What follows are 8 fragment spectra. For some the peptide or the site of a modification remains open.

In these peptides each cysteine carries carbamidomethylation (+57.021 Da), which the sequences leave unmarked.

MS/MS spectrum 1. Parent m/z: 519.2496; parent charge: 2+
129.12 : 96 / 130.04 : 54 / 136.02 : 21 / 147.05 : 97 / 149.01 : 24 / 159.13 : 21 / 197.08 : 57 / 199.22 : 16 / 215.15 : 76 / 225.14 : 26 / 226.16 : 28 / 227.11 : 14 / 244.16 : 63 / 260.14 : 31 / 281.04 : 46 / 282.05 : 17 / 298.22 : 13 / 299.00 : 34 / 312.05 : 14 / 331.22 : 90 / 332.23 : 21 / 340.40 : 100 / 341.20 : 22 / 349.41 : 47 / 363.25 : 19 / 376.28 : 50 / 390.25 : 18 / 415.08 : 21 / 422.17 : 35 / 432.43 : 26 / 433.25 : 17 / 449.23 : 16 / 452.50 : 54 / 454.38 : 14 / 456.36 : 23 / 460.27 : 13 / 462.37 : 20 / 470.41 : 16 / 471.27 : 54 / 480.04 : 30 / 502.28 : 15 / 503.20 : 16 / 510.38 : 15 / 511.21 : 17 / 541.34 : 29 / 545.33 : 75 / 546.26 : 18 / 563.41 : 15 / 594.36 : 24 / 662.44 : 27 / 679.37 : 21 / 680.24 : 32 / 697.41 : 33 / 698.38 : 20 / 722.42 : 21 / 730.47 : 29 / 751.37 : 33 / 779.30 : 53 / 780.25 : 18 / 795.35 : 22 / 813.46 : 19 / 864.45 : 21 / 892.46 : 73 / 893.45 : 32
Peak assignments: 129.12 is y1-18, 147.05 is y1, 215.15 is a2, 225.14 is b2-18, 244.16 is y2, 312.05 is b3-18, 331.22 is y3, 349.41 is y7-98(2+), 470.41 is precursor-98(2+), 510.38 is precursor-18(2+), 541.34 is y5, 594.36 is b5, 697.41 is y7-98, 795.35 is y7
Candidate: ELSS[Phospho]PISPK - uncertain, 55%; or ELS[Phospho]SPISPK - uncertain, 40%
The peaks do not settle the modification site.

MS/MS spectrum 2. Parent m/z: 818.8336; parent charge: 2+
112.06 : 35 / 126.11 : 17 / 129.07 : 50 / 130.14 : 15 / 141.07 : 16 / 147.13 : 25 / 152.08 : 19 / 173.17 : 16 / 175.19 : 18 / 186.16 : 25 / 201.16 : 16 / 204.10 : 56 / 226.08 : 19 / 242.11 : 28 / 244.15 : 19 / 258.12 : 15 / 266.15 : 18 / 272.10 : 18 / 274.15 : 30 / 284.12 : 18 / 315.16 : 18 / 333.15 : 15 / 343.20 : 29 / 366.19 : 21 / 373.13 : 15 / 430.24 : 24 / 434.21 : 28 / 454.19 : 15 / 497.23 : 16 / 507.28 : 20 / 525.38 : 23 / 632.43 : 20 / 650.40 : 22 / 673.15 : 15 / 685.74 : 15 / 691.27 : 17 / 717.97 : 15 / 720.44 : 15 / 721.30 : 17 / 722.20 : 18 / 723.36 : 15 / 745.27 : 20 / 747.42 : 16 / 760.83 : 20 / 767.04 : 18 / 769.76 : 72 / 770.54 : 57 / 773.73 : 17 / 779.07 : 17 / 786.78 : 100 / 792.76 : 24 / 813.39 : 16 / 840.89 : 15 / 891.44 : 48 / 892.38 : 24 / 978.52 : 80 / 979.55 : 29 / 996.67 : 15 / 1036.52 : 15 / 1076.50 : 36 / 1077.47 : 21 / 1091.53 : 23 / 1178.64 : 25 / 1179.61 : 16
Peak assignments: 129.07 is y1-18, 141.07 is b2-18, 147.13 is y1, 186.16 is y2-18, 204.10 is y2, 242.11 is b3-18, 315.16 is y3-18, 333.15 is y3, 343.20 is b4-18, 430.24 is b5-18, 434.21 is y4, 650.40 is y6, 769.76 is precursor-98(2+), 891.44 is y9-98, 892.38 is y9-98 M+1, 978.52 is y10-98, 979.55 is y10-98 M+1, 1076.50 is y10, 1077.47 is y10 M+1, 1091.53 is y11-98
Candidate: ASTTSLSGS[Phospho]DSETEGK - uncertain, 55%; or ASTTSLSGSDS[Phospho]ETEGK - uncertain, 40%
The peaks do not settle the modification site.

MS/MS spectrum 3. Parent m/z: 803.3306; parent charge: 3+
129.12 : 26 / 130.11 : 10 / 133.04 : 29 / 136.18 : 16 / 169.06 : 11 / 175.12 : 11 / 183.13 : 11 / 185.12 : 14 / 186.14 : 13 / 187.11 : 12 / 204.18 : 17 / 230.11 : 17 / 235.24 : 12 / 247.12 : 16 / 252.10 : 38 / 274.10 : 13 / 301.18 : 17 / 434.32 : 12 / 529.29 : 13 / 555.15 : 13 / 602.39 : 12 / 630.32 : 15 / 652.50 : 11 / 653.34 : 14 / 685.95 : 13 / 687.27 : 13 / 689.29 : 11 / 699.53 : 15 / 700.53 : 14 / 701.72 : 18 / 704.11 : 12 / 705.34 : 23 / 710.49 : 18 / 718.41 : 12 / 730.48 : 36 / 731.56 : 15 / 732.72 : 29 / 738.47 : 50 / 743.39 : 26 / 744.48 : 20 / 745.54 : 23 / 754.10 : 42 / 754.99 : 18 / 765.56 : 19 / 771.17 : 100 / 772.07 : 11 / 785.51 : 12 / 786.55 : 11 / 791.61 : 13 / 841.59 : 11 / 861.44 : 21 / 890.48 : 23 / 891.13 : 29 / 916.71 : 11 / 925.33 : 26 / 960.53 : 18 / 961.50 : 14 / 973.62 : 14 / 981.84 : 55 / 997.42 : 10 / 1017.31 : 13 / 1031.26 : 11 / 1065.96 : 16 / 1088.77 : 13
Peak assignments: 133.04 is y1, 230.11 is y2-17, 247.12 is y2, 529.29 is b5, 630.32 is b6, 701.72 is b13(2+), 710.49 is b14-98(2+), 771.17 is precursor-98(3+), 861.44 is b9, 891.13 is y8, 960.53 is b10, 961.50 is b10 M+1, 981.84 is b18(2+)
Candidate: KVSDVTSSGVQS[Phospho]FDEEEGEANN - secure, 98%
Monoisotopic mass: 2406.9700 Da
Bonds covered: 9 of 21

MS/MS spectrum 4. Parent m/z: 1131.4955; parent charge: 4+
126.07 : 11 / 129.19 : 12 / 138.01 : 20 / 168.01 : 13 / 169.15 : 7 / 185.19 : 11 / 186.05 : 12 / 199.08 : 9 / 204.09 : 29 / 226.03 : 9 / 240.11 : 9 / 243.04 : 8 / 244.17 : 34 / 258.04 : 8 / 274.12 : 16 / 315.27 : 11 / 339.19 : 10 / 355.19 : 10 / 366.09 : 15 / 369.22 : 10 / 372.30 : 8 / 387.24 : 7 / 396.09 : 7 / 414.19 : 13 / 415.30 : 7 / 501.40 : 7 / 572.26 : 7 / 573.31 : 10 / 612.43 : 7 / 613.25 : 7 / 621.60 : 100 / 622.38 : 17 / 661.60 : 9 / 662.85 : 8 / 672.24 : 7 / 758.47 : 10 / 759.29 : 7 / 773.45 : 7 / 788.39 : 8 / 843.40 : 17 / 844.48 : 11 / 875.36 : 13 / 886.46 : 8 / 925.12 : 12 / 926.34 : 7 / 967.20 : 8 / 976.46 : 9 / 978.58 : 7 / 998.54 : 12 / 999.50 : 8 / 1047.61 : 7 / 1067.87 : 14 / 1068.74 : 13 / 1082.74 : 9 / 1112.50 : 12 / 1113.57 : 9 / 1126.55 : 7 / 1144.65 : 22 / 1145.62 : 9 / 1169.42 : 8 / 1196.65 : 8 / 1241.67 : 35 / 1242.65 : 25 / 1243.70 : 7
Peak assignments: 129.19 is y1-18, 185.19 is b2, 244.17 is y2, 315.27 is b6(2+), 355.19 is y3-17, 372.30 is y3, 501.40 is y4, 572.26 is y5, 621.60 is y12(2+), 662.85 is b12(2+), 758.47 is b7, 788.39 is y7, 875.36 is y8, 886.46 is b8, 976.46 is y9, 1047.61 is y10, 1112.50 is b10, 1126.55 is y11-18, 1144.65 is y11, 1145.62 is y11 M+1, 1241.67 is y12, 1242.65 is y12 M+1
Candidate: LAEGEEEKPEPDISS[Phospho]EESVSTVEEQENETPPATSSEAEQPK - outside chance, 30%; or LAEGEEEKPEPDIS[Phospho]SEESVSTVEEQENETPPATSSEAEQPK - outside chance, 25%; or LAEGEEEKPEPDISSEES[Phospho]VSTVEEQENETPPATSSEAEQPK - outside chance, 15%; or LAEGEEEKPEPDISSEESVS[Phospho]TVEEQENETPPATSSEAEQPK - outside chance, 15%
The peaks do not settle the modification site.

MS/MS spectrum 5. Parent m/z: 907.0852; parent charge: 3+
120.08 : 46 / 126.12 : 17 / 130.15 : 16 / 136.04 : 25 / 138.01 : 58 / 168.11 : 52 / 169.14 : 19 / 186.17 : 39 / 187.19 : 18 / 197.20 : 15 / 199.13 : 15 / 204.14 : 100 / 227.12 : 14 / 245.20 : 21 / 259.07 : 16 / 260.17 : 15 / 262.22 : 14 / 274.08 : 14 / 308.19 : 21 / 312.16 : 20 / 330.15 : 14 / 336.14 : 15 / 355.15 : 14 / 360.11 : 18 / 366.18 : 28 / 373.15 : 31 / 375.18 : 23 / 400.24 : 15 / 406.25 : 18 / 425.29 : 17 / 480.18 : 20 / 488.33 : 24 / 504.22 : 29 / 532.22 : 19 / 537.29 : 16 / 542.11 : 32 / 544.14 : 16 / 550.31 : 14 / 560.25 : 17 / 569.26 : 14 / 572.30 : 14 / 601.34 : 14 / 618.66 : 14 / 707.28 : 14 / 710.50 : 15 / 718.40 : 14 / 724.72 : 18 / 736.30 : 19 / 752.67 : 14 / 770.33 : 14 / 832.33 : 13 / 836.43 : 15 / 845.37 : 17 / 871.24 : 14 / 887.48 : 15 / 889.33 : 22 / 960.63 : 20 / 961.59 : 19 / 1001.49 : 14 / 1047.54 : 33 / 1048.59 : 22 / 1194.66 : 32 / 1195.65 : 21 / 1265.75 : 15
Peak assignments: 120.08 is imm(F), 130.15 is y1-17, 186.17 is b4(2+), 274.08 is b3, 375.18 is y3, 488.33 is y4, 601.34 is y5, 770.33 is b9-98, 845.37 is y7, 960.63 is y8, 1047.54 is y9, 1048.59 is y9 M+1, 1194.66 is y10, 1195.65 is y10 M+1, 1265.75 is y11
Candidate: EGSPVSGSS[Phospho]PFQLTAFSDEDIIDLK - uncertain, 40%; or EGS[Phospho]PVSGSSPFQLTAFSDEDIIDLK - outside chance, 30%; or EGSPVSGS[Phospho]SPFQLTAFSDEDIIDLK - outside chance, 10%; or EGSPVS[Phospho]GSSPFQLTAFSDEDIIDLK - outside chance, 10%
The peaks do not settle the modification site.

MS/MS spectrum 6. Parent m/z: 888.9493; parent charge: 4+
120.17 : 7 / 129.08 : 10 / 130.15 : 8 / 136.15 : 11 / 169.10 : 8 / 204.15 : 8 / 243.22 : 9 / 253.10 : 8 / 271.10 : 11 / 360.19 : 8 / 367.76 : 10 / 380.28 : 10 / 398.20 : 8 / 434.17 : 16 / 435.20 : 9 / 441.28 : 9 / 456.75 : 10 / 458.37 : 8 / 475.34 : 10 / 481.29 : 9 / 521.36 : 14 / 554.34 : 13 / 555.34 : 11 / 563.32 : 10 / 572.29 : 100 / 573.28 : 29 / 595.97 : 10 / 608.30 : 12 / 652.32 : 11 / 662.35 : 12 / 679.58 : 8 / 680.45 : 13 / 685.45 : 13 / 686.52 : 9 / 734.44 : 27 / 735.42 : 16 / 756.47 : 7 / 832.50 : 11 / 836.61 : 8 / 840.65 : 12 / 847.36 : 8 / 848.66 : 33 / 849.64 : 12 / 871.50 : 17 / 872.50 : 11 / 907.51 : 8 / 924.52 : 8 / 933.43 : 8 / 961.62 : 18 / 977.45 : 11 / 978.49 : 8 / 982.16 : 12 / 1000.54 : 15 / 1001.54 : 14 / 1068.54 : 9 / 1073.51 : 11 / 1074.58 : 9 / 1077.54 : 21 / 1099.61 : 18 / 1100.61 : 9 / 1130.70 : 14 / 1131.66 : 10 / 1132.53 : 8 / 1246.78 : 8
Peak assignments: nothing assigned
Candidate: no reliable match

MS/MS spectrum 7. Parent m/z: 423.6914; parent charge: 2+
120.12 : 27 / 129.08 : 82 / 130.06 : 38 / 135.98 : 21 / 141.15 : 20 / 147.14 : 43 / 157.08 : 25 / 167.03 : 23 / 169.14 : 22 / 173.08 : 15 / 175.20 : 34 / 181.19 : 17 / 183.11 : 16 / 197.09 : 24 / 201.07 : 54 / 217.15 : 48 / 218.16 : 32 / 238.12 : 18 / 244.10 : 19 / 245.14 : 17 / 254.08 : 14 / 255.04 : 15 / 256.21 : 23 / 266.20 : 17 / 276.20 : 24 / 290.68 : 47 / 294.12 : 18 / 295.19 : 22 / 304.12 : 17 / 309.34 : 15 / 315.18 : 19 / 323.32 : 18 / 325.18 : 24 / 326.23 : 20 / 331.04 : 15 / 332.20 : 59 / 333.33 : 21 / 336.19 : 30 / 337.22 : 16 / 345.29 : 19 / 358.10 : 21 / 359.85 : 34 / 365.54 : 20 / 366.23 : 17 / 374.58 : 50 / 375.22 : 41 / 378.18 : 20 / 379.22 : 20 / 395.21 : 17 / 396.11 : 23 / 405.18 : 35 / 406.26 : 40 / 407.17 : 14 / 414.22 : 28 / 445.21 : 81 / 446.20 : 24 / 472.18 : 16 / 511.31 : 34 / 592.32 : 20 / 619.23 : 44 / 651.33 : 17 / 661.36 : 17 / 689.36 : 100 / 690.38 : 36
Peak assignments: 120.12 is imm(F), 129.08 is y1-18, 147.14 is y1, 157.08 is b2-98, 255.04 is b2, 304.12 is b3-98, 315.18 is y3-17, 332.20 is y3, 374.58 is precursor-98(2+), 445.21 is y4, 446.20 is y4 M+1, 592.32 is y5, 661.36 is y6-98
Candidate: SS[Phospho]FLNAK - uncertain, 50%; or S[Phospho]SFLNAK - uncertain, 50%
The peaks do not settle the modification site.

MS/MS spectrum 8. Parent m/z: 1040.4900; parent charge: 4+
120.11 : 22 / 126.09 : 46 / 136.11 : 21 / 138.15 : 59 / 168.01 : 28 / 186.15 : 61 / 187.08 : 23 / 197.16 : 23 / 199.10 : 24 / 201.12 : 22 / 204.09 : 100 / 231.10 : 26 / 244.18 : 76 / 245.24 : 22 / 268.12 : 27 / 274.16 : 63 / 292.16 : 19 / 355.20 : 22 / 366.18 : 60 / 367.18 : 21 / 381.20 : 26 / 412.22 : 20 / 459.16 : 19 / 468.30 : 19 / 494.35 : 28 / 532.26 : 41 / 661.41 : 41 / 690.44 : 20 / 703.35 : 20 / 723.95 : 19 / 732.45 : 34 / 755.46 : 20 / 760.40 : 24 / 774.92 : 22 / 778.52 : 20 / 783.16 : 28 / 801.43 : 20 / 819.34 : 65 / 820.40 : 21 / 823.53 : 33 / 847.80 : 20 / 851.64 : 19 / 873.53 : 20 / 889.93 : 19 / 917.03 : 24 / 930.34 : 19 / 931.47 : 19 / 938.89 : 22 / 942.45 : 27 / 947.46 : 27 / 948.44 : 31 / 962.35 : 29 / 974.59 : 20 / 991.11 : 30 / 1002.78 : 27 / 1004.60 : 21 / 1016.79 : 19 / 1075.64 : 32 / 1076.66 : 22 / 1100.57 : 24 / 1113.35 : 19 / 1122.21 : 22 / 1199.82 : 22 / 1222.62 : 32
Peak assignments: nothing assigned
Candidate: unknown

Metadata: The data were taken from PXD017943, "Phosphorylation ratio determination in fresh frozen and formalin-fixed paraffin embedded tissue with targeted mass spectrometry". The sample was taken from Homo sapiens. Note that the instrument was Orbitrap Fusion Lumos. Fragments were measured at unit resolution, so match them within 0.5 m/z.